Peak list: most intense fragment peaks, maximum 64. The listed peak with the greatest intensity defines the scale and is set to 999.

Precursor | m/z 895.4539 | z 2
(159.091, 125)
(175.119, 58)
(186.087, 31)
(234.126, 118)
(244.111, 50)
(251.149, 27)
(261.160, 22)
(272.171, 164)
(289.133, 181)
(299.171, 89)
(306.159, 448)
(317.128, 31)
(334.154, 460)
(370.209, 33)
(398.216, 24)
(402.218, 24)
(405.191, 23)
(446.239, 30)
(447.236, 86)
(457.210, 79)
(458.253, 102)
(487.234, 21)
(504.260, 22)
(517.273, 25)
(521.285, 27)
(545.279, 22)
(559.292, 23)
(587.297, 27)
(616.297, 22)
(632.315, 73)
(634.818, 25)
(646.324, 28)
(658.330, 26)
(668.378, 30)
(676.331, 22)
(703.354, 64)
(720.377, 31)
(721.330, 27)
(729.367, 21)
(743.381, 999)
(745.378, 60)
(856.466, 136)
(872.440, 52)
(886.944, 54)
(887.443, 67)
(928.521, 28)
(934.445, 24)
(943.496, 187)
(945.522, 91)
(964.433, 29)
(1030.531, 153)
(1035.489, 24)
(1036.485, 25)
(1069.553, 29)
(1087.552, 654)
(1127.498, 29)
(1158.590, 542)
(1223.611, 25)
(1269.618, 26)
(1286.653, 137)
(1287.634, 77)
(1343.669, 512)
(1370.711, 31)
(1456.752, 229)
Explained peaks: 159.091 Imm-W, 175.119 y1, 186.087 internal GQ, 261.160 internal FL, 272.171 y2, 299.171 internal LGQ, 306.159 a2, 334.154 b2, 370.209 internal LGQA, 446.239 internal FLGQ, 447.236 b3, 458.253 y3, 504.260 b4, 559.292 y4, 632.315 b5, 634.818 y12-18^2, 646.324 y5, 703.354 b6, 743.381 y6, 856.466 y7, 886.944 precursor-17^2, 887.443 precursor-17^2+i, 934.445 b9, 943.496 y8, 1030.531 y9, 1087.552 y10, 1158.590 y11, 1269.618 y12-17, 1286.653 y12, 1343.669 y13, 1456.752 y14
Putative peptide: WFLGQAGSSIPSTWPR (prob. 0.99)
Modifications: none
Molecular formula: C84H120N22O22
Precursor mass error: -0.8 ppm
Share of listed intensity explained: 80%
Bonds covered: 14 of 15
Neutral mass: 1788.893 Da
Residues the ladder does not order: W1-F2

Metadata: The sample derives from Homo sapiens. Sample conditions: strain: K562; treatment: none (nuclear proteome); extract: nuclear extract, FASP digest; method: label-free, SAX fractionation; fraction: SAX pH 6. Dissociation method: HCD.